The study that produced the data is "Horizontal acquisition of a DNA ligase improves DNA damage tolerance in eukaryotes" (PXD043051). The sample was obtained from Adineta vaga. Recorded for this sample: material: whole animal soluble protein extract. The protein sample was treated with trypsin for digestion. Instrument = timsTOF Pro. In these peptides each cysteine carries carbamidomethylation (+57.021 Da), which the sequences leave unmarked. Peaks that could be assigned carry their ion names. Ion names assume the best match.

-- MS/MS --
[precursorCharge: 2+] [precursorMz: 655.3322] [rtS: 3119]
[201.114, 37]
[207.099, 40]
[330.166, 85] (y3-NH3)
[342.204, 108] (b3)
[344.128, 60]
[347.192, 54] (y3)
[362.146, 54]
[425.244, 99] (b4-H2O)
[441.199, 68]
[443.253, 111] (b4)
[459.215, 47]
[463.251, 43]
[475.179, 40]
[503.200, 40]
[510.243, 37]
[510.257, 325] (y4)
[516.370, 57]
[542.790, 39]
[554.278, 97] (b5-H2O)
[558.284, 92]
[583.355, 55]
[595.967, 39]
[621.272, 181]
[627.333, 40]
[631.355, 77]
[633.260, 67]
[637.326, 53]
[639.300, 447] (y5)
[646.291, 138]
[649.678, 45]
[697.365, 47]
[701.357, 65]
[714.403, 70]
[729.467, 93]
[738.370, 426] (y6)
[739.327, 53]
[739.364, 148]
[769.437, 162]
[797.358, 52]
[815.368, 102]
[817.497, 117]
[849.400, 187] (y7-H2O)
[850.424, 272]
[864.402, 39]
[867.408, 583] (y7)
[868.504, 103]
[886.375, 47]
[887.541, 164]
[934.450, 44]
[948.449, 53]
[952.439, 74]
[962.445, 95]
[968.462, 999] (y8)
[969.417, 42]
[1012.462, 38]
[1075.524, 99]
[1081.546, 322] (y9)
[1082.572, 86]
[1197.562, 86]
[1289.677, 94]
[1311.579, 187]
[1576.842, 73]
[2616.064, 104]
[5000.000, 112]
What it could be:
1) LDITEVEYEAK - 0.99
Modifications: none
Calculated mass: 1308.6449 Da
Mass error: +3.8 ppm
Explained intensity: 49%
Backbone bonds with an ion: 7 of 10
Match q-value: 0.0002
Protein match: Uncharacterized protein (XAT740_LOCUS24698, A0A814XUH2)
Observed mass: 1308.650 Da
Residues the ladder does not order: L1-D2, E9-K11